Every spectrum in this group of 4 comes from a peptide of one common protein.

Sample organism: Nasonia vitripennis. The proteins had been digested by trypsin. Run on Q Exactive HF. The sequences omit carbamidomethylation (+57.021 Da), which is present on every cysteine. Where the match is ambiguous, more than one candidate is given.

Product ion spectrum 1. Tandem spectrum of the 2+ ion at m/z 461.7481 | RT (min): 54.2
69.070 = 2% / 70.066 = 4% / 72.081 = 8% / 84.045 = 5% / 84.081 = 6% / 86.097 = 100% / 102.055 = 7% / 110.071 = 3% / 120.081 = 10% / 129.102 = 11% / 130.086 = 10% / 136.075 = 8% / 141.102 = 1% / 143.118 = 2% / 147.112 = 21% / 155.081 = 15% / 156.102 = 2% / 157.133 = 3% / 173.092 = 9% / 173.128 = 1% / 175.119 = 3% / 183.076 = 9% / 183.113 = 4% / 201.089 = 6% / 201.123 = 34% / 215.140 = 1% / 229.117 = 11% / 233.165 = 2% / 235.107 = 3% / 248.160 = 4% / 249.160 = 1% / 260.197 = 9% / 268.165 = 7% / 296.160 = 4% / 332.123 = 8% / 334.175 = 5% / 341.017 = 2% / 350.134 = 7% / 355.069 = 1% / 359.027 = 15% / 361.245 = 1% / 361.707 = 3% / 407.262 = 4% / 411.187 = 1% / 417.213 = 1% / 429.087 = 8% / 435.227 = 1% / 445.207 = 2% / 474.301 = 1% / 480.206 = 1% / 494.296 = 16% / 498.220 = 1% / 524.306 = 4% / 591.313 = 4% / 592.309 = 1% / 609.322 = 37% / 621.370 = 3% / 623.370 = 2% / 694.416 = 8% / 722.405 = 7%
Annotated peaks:
ion	m/z
y1 +K	147.112
y2 +I	260.197
y3 +F	407.262
y4 +S	494.296
y5 +D	609.322
y6 +I	722.405
y6++	361.707
b2 +EA	201.089
y1-H2O	129.102
y1-NH3	130.086
y5-H2O	591.313
b2-H2O	183.076
b3-H2O	296.160
b4-H2O	411.187
b5-H2O	498.220
a1	102.055
a2	173.092
int. ID-CO	201.123
int. ID	229.117
int. SF	235.107
int. DSF-H2O	332.123
int. DSF	350.134
imm E-H2O	84.045
imm K-NH3	84.081
imm L/I	86.097
imm F	120.081
Possible peptides:
1. EAIDSFIK	confident, 99%

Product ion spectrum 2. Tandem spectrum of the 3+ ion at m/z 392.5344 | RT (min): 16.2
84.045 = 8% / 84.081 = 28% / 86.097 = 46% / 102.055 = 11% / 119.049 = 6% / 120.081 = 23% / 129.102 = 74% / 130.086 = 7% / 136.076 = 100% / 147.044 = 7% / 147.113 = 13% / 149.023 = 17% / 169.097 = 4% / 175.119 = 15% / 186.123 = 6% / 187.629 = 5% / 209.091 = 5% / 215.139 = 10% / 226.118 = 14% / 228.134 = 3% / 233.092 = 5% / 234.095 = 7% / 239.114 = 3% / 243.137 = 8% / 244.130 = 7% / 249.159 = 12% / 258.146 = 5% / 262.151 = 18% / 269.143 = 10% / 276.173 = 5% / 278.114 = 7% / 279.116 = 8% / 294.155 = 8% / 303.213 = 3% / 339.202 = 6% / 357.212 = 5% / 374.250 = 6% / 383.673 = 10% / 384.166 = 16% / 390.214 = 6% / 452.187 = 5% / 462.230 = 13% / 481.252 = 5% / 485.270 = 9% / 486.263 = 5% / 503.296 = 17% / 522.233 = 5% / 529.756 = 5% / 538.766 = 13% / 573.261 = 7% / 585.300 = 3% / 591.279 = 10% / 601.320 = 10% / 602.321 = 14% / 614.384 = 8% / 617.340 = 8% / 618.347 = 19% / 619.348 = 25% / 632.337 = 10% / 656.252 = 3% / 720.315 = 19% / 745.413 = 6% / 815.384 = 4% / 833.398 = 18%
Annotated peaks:
ion	m/z
y1 +R	175.119
y2 +S	262.151
y4 +AE	462.230
y5 +E	591.279
y6 +E	720.315
y7 +L	833.398
y8++ +K	481.252
y9++ +D	538.766
y5-H2O	573.261
y7-H2O	815.384
y9-H2O++	529.756
int. DKL	357.212
imm E-H2O	84.045
imm K-NH3	84.081
imm L/I	86.097
imm E	102.055
Possible peptides:
1. VDKLEEAESR	confident, 99%

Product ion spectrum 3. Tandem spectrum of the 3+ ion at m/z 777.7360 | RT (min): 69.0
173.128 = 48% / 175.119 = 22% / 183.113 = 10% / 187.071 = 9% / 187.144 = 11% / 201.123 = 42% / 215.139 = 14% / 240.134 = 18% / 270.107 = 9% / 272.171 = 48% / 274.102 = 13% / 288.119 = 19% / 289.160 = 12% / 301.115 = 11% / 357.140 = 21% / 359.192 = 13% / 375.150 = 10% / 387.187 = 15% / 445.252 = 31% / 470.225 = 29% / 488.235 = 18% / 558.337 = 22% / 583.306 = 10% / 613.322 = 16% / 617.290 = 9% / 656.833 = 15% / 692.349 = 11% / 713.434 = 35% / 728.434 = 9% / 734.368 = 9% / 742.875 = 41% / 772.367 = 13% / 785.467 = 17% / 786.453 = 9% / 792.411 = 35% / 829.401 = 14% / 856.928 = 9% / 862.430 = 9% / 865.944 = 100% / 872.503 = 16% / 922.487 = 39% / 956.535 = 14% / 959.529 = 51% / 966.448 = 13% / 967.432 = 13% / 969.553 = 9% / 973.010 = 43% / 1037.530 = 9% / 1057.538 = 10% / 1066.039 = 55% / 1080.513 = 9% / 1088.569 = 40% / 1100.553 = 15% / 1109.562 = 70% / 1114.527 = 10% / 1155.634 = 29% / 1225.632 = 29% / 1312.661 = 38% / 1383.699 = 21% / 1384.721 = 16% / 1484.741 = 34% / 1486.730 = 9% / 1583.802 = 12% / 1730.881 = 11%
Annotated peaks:
ion	m/z
y1 +R	175.119
y2 +N	289.160
y4 +GV	445.252
y5 +I	558.337
y7 +GI	728.434
y8 +G	785.467
y9 +S	872.503
y10 +S	959.529
y11 +E	1088.569
y12 +H	1225.632
y12++	613.322
y13 +S	1312.661
y13++	656.833
y14 +A	1383.699
y14++	692.349
y15 +T	1484.741
y15++	742.875
y16 +V	1583.802
y16++	792.411
y17 +F	1730.881
y17++	865.944
y18++ +I	922.487
y19++ +T	973.010
y20++ +E	1037.530
y21++ +G	1066.039
y22++ +S	1109.562
b2 +IS	201.123
b4 +GE	387.187
b5 +T	488.235
y15-NH3++	734.368
y21-NH3++	1057.538
y22-H2O++	1100.553
b2-H2O	183.113
b3-H2O	240.134
b5-H2O	470.225
b6-H2O	583.306
a2	173.128
a4	359.192
int. GE	187.071
int. TI-CO	187.144
int. TI	215.139
int. GET-H2O	270.107
int. SGE	274.102
int. GET	288.119
int. SGET	375.150
Possible peptides:
1. ISGETIFVTASHESSGGIIGVNR	confident, 99%

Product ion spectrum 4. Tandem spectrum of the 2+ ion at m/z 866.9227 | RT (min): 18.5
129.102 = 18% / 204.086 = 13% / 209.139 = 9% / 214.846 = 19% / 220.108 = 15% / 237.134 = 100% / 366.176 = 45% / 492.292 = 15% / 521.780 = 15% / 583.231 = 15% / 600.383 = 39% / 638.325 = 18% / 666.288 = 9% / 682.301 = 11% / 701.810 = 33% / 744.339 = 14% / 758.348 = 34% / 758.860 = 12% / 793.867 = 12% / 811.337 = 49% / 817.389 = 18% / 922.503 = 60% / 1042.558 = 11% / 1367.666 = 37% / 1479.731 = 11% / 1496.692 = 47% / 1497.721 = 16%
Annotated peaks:
ion	m/z
y9	922.503
y13	1367.666
y14 +E	1496.692
y15++ +H	817.389
b2 +VH	237.134
b3 +E	366.176
b5 +GC	583.231
b6 +V	682.301
b7 +E	811.337
b12++	666.288
b13++ +A	701.810
b14++ +L	758.348
b15++ +A	793.867
y1-H2O	129.102
a2	209.139
Possible peptides:
1. VHEGCVEPATHNALAK	confident, 99%

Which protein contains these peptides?
Clathrin heavy chain (100114717, A0A7M7LK07).